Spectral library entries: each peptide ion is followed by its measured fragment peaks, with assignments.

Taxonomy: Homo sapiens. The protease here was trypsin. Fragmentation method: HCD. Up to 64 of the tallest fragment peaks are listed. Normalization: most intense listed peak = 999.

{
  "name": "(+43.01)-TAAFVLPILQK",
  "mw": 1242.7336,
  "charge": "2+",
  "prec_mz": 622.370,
  "moz": [120.081, 127.051, 129.103, 130.066, 130.087, 133.086, 136.076, 143.118, 147.113, 157.134, 165.091, 169.097, 169.134, 170.060, 171.113, 173.092, 175.119, 177.113, 183.150, 185.165, 198.088, 199.181, 201.124, 211.145, 213.161, 216.098, 242.150, 244.166, 249.160, 258.091, 258.146, 259.141, 275.172, 277.217, 278.220, 284.161, 287.135, 315.203, 324.229, 388.256, 428.288, 429.251, 434.204, 452.287, 533.271, 541.284, 598.394, 626.421, 629.399, 635.328, 644.373, 661.367, 711.478, 730.348, 748.364, 757.460, 810.547, 828.497, 831.456, 857.494, 867.441, 895.434, 957.619, 980.521],
  "ab": [841, 142, 336, 231, 204, 385, 437, 92, 320, 119, 94, 120, 97, 146, 100, 120, 279, 105, 170, 291, 739, 152, 99, 202, 155, 473, 175, 265, 142, 118, 141, 125, 129, 163, 240, 108, 999, 278, 171, 276, 242, 111, 309, 113, 112, 140, 839, 124, 129, 199, 112, 93, 434, 205, 208, 104, 333, 177, 228, 252, 198, 259, 247, 94],
  "assignment": ["F immonium", "", "y1-H2O", "", "y1-NH3", "", "", "", "y1", "", "", "", "", "", "", "", "", "", "int(LP-CO)", "int(VL-CO)", "b2-H2O", "", "", "int(LP)", "int(VL)", "b2", "int(LQ)", "", "", "", "y2-NH3", "a3", "y2", "", "", "", "b3", "", "int(LPI)", "y3", "", "", "b4", "int(PILQ)", "b5", "", "y5", "", "", "", "", "", "y6", "", "", "", "y7", "", "", "", "", "", "y8", ""]
}
Match probability: 0.90

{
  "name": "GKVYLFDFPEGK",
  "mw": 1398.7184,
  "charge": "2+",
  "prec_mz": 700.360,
  "moz": [186.123, 201.088, 204.134, 211.351, 220.660, 267.182, 283.111, 285.191, 430.230, 460.288, 577.298, 839.389, 898.400, 952.473, 1115.543, 1214.625],
  "ab": [500, 193, 139, 100, 111, 266, 139, 216, 317, 203, 254, 530, 149, 499, 999, 481],
  "assignment": ["b2", "", "y2", "", "", "b3-H2O", "", "b3", "y4", "", "y5", "y7", "", "y8", "y9", "y10"]
}
Match probability: 0.90

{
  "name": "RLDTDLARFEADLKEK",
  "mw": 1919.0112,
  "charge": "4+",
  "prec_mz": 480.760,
  "moz": [102.055, 110.071, 112.087, 120.081, 129.102, 130.086, 136.075, 141.102, 143.117, 147.112, 156.101, 157.133, 171.148, 175.118, 177.102, 183.113, 183.149, 201.123, 204.134, 223.063, 229.118, 240.133, 258.106, 258.144, 259.170, 270.191, 276.154, 288.203, 292.226, 299.061, 309.252, 317.218, 385.218, 386.241, 404.250, 409.221, 411.698, 441.269, 445.318, 462.255, 462.349, 463.322, 468.255, 471.262, 486.264, 517.333, 538.258, 584.261, 595.319, 601.292, 603.827, 604.329, 609.317, 632.364, 644.832, 660.368, 666.358, 685.326, 690.314, 693.340, 693.836, 702.347, 803.401, 822.385],
  "ab": [104, 243, 64, 710, 999, 193, 174, 67, 114, 233, 93, 98, 76, 223, 67, 68, 66, 682, 94, 122, 74, 155, 73, 211, 260, 67, 165, 65, 57, 83, 91, 57, 292, 69, 190, 66, 130, 70, 213, 101, 255, 145, 118, 62, 119, 100, 71, 60, 110, 458, 73, 80, 165, 85, 56, 65, 67, 218, 78, 69, 85, 457, 168, 171],
  "assignment": ["E immonium", "", "R-NH3 immonium", "F immonium", "y1-H2O", "y1-NH3", "", "", "", "y1", "", "", "", "", "", "", "", "int(LD-CO)", "", "", "int(LD)", "", "", "y2-H2O", "y4 2+", "b2", "y2", "", "", "", "", "", "b3", "y3-H2O", "y3", "", "", "", "", "b8-H2O 2+", "", "", "b4-H2O", "b8 2+", "b4", "y4", "", "b5-NH3", "", "b5", "y10 2+", "y10 2+ M+1", "b10 2+", "y5", "b11 2+", "y11 2+", "", "", "", "b12-H2O 2+", "b12-NH3 2+", "b12 2+", "", ""]
}
Match probability: 0.99

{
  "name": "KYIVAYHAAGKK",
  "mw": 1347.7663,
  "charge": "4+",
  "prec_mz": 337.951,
  "moz": [101.060, 110.072, 112.087, 115.087, 120.081, 129.103, 130.087, 131.082, 136.076, 141.102, 143.118, 145.097, 147.113, 169.097, 173.092, 175.119, 185.165, 186.124, 189.131, 197.165, 207.113, 209.104, 220.146, 235.120, 247.144, 251.151, 260.197, 274.155, 275.139, 288.204, 292.071, 292.166, 297.180, 301.130, 304.238, 305.188, 306.185, 306.701, 309.192, 354.156, 370.213, 372.167, 372.212, 377.255, 387.239, 387.717, 403.267, 405.250, 409.230, 420.246, 421.272, 423.235, 428.755, 430.278, 441.257, 443.204, 446.779, 453.786, 465.258, 474.268, 474.304, 497.301, 514.242, 611.363],
  "ab": [56, 662, 160, 120, 167, 999, 280, 148, 659, 134, 321, 225, 340, 54, 135, 433, 50, 148, 151, 170, 243, 160, 127, 54, 136, 56, 57, 104, 135, 49, 487, 130, 171, 159, 85, 161, 375, 104, 165, 125, 48, 221, 52, 58, 332, 240, 161, 607, 114, 60, 166, 409, 59, 106, 111, 124, 52, 94, 56, 122, 380, 50, 49, 270],
  "assignment": ["", "H immonium", "", "", "", "y1-H2O", "y1-NH3", "", "Y immonium", "", "", "", "y1", "", "", "", "", "int(GK)", "", "", "", "int(HA)", "", "", "", "", "", "b2-H2O", "b2-NH3", "", "", "b2", "", "int(YH)", "", "", "y6 2+", "", "", "", "", "int(AYH)", "", "a3", "b3-H2O", "y7 2+", "y4", "b3", "", "", "", "y8 2+", "", "", "", "int(AYHA)", "", "", "", "", "y5", "", "", "y6"]
}
Match probability: 0.99